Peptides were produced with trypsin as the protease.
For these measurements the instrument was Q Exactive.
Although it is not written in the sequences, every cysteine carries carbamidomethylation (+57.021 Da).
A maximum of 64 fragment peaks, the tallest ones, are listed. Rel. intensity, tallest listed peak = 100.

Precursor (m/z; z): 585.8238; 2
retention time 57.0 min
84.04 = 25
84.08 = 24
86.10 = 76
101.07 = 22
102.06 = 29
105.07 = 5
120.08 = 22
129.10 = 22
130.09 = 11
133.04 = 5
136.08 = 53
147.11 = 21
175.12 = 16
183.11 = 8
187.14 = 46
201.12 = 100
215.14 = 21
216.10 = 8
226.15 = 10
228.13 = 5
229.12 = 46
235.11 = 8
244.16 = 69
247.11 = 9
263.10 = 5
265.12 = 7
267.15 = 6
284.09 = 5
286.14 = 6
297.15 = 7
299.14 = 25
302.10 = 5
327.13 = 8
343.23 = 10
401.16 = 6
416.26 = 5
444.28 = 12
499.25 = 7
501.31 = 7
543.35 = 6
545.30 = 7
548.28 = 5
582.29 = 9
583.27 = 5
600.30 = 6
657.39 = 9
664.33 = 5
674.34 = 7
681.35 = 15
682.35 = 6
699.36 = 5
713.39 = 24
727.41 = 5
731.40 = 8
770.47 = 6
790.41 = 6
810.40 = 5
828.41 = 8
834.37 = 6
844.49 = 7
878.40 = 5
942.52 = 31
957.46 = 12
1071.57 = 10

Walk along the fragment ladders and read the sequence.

Precursor neutral mass is 1169.633 Da (m/z 585.8238, charge state 2+).

From the C-terminus, the y series, with water plus one proton (19.018) as its origin:
y1 147.11: +128.09 = K
y2 244.16: +97.05 = P
y3 343.23: +99.07 = V
y4 444.28: +101.05 = T
y5 543.35: +99.07 = V
y6 657.39: +114.04 = N
y7 770.47: +113.08 = L/I
y9 942.52: +172.05 = a gap consistent with D + G
y10 1071.57: +129.05 = E
End of the y ladder to MH+: 99.07 = V

b series, N-terminal residue first, counted from a proton (1.007):
b2 229.12: +228.11 = a gap consistent with D + L/I, or E + V, or M + P
b3 286.14: +57.02 = G
b4 401.16: +115.02 = D
b 828.41: +427.25 = residues left unassigned
What remains between the final b ion and the whole peptide (MH+, less water)? 324.22 = residues left unassigned

The matched peptide reads VEGDLNVTVPK and has a calculated mass of 1169.629 Da. The masses do not tell L from I, so that choice is not read from the ladders.

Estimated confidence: 99%
Assignments:
| m/z | ion |
|---|---|
| 201.12 | a2 |
| 86.10 | Imm-L/I |
| 244.16 | y2 |
| 229.12 | b2 |
| 942.52 | y9 |
| 102.06 | Imm-E |
| 84.04 | Imm-E-H2O |
| 84.08 | Imm-K-NH3 |
| 129.10 | y1-H2O |
| 147.11 | y1 |
| 444.28 | y4 |
| 130.09 | y1-NH3 |
| 343.23 | y3 |
| 226.15 | y2-H2O |
| 1071.57 | y10 |
| 657.39 | y6 |
| 828.41 | b8 |
| 401.16 | b4 |
| 770.47 | y7 |
| 543.35 | y5 |
| 286.14 | b3 |
| 302.10 | int EGD |
| 810.40 | b8-H2O |
| 284.09 | int EGD-H2O |
| 228.13 | int LN |
Probable co-eluting peptide: IYRDLEQCEEQIR, charge 3, m/z 584.62; its peaks: y1 175.12, y3 416.26, y4 545.30, b4 548.28, y5 674.34, b6 790.41, y6 834.37